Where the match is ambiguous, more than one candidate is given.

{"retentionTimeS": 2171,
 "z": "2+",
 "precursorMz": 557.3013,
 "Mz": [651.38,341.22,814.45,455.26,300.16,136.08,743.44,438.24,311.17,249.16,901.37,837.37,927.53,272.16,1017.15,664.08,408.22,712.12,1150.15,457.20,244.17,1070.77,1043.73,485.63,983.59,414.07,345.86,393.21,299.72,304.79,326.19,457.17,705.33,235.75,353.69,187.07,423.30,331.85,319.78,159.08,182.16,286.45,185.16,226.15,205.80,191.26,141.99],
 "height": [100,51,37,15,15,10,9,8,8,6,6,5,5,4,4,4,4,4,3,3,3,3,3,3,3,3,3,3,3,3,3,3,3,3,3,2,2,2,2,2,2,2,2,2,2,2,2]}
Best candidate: ADIYPVNPPK
P(correct): 99%
Alternative assignments: none
Mass error: +1.3 ppm
Explained intensity: 73%
Cleavages seen: 6 of 9
Observed mass: 1112.588 Da
Annotated peaks: y6 (651.38) | y3 (341.22) | y7 (814.45) | y4 (455.26) | b3 (300.16) | immonium Y (136.08) | y4-NH3 (438.24) | int. PVN (311.17) | y8 (927.53) | a3 (272.16) | int. PVNP (408.22) | y2 (244.17) | y6 2+ (326.19) | b2 (187.07) | a2 (159.08) | y2-H2O (226.15)

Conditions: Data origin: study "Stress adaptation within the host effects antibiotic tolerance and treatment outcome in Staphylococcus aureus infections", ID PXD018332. The sample comes from Staphylococcus aureus. Recorded for this sample: extract: insoluble protein fraction, trypsin digest. The digest was prepared with trypsin. Analysis was carried out on Q Exactive.